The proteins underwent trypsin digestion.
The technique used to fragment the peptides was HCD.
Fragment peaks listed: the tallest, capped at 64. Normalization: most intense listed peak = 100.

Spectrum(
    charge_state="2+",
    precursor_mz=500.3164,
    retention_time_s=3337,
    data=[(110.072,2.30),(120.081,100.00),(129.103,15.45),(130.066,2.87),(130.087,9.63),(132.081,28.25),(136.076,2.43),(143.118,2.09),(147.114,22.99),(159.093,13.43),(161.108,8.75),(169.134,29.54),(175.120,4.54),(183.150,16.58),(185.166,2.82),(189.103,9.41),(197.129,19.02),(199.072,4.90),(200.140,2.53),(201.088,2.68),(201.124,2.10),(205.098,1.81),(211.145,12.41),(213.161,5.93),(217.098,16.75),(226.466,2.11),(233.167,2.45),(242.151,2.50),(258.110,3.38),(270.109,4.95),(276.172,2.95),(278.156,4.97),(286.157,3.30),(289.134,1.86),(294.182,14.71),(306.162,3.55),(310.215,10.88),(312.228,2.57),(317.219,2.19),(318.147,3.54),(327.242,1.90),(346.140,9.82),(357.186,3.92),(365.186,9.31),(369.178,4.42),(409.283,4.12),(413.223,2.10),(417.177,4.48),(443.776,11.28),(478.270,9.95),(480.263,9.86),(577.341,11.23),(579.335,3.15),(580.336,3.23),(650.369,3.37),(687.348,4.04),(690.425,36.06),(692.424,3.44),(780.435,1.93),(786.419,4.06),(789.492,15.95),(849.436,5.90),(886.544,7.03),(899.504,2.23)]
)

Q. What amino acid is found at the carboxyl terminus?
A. Lysine [K].

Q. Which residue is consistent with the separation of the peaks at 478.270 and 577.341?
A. Gap: 99.071 | Match: valine (V) | Residue mass: 99.068

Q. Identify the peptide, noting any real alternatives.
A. {"LPVLVLSMK": "confident"}

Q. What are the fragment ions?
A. 129.10 y1-H2O | 130.09 y1-NH3 | 147.11 y1 | 183.15 a2 | 211.15 b2 | 278.16 y2 | 310.22 b3 | 312.23 internal VLV | 365.19 y3 | 409.28 internal PVLV | 443.78 y8^2+ | 478.27 y4 | 577.34 y5 | 690.43 y6 | 789.49 y7 | 886.54 y8

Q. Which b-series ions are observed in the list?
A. b2 and b3.